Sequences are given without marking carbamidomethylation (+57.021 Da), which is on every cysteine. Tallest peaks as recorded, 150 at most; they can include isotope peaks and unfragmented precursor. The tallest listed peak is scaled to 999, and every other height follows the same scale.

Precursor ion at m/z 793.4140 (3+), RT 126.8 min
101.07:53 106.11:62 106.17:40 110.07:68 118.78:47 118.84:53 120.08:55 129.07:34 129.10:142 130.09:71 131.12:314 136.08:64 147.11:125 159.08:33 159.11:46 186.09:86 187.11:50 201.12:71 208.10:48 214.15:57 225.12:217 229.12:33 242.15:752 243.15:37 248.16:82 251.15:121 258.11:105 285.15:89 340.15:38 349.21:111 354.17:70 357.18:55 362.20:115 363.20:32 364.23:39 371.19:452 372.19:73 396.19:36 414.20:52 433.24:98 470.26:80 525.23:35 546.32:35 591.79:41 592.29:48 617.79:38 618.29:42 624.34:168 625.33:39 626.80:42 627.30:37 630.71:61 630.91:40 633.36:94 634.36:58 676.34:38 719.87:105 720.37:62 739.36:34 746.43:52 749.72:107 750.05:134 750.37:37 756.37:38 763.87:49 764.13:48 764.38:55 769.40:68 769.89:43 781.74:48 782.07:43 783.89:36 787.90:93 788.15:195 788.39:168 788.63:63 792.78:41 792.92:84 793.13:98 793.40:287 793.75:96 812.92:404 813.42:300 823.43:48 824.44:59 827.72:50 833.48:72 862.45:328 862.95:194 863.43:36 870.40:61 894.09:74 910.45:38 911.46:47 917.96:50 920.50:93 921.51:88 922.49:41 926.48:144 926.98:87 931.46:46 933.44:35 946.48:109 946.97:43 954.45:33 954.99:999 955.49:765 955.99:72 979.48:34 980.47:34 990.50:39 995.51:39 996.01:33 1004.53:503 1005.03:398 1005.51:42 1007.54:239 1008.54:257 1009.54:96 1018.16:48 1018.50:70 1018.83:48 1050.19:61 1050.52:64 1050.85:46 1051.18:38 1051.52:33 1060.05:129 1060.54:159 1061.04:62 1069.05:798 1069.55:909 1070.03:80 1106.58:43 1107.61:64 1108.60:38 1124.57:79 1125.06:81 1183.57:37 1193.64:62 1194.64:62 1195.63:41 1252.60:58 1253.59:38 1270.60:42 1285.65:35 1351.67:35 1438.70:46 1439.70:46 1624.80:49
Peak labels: {"101.07": "Imm-Q", "120.08": "Imm-F", "129.10": "y1-H2O", "130.09": "y1-NH3", "147.11": "y1", "159.08": "AS internal", "159.11": "VS-CO internal", "186.09": "GQ internal", "187.11": "VS internal", "201.12": "SL internal", "214.15": "a2", "225.12": "b2-NH3", "229.12": "EV internal", "242.15": "b2", "243.15": "b2 isotope", "248.16": "y2", "258.11": "QE internal", "285.15": "VGQ internal", "349.21": "y3", "354.17": "b3-NH3", "357.18": "QEV internal", "371.19": "b3", "372.19": "b3 isotope", "414.20": "QEVG internal", "470.26": "b4", "624.34": "y5", "719.87": "y13++", "720.37": "y13++ isotope", "739.36": "y6", "769.40": "y14++", "812.92": "y15++", "813.42": "y15++ isotope", "823.43": "b8-H2O", "862.45": "y16++", "862.95": "y16++ isotope", "917.96": "y17-NH3++", "922.49": "b9-H2O", "926.48": "y17++", "926.98": "y17++ isotope", "946.48": "y18-NH3++", "954.45": "y9", "954.99": "y18++", "955.49": "y18++ isotope", "955.99": "y18++ 2nd isotope", "995.51": "y19-H2O++", "996.01": "y19-H2O++ isotope", "1004.53": "y19++", "1005.03": "y19++ isotope", "1060.05": "y20-H2O++", "1069.05": "y20++", "1069.55": "y20++ isotope"}
Likeliest peptide: LQEVGQVSVSLQRASGDFQTTK
Certainty: firm, 99%
Formula: C101H168N30O36
Theoretical neutral mass: 2377.2238 Da
Error: -1.5 ppm
Cleavages seen: 14 of 21
From protein: Integrin alpha-V (ITGAV, P06756)
Precursor neutral mass: 2377.220 Da
Residues the ladder does not order: L1-Q2, S10-R13, A14-G16, F18-Q19

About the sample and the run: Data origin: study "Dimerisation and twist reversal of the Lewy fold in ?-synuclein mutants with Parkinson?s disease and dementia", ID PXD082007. Species sampled: Homo sapiens. The protease here was trypsin. Fragmentation technique: HCD.